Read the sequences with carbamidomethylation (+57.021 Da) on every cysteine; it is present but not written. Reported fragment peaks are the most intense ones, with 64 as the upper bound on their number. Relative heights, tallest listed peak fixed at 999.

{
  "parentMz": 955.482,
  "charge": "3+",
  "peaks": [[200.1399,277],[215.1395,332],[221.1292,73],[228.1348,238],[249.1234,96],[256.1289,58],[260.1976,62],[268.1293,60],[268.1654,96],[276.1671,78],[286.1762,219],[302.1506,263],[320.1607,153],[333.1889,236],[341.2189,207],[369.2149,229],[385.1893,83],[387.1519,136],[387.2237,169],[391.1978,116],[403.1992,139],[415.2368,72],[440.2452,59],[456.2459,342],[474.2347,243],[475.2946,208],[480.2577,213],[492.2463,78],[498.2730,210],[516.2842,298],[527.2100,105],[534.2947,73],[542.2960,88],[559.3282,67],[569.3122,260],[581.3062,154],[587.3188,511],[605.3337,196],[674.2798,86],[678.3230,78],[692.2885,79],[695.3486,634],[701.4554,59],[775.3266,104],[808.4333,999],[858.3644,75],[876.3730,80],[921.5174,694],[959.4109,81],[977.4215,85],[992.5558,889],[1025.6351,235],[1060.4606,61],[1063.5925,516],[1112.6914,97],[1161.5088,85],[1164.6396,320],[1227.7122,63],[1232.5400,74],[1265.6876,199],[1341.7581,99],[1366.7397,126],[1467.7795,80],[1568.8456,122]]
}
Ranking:
1. TIATFAPSSDGTFTTTTTAAIINTFGTR	0.99
Cleavages seen: 19 of 27
Taxon: Sordaria macrospora
Order not fixed by the main ion series: T1-I2, P7-F13, T27-R28
Peak identities: y2 276.1671 | y3 333.1889 | y4 480.2577 | y5 581.3062 | y6 695.3486 | y7 808.4333 | y8 921.5174 | y9 992.5558 | y10 1063.5925 | y11 1164.6396 | y12 1265.6876 | y13 1366.7397 | y14 1467.7795 | y15 1568.8456 | b2 215.1395 | b3 286.1762 | b4 387.2237 | b5 534.2947 | b6 605.3337 | y6-NH3 678.3230 | b3-H2O 268.1654 | b4-H2O 369.2149 | b5-H2O 516.2842 | b6-H2O 587.3188 | internal-IN-CO 200.1399 | internal-TF-CO 221.1292 | internal-IN 228.1348 | internal-TF 249.1234 | internal-APS 256.1289 | internal-ATF-H2O 302.1506 | internal-ATF 320.1607 | internal-IIN 341.2189 | internal-PSSD 387.1519 | internal-ATFA 391.1978 | internal-FAPS 403.1992

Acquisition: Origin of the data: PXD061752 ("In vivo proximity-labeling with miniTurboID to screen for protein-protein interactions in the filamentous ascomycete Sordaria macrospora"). Source organism: Sordaria macrospora. Mycelium grown 3 days in BMM, biotin pulse; lysis, Strep-Tactin affinity capture of biotinylated proteins, SDS-PAGE, in-gel trypsin digestion, C18 StageTips; nanoLC C18 on Q Exactive HF, data-dependent top10 HCD; MaxQuant LFQ. Enzyme: trypsin. The data come from Q Exactive HF. Peaks come from MaxQuant's processed lists, in which most multiply charged fragments are given as 1+.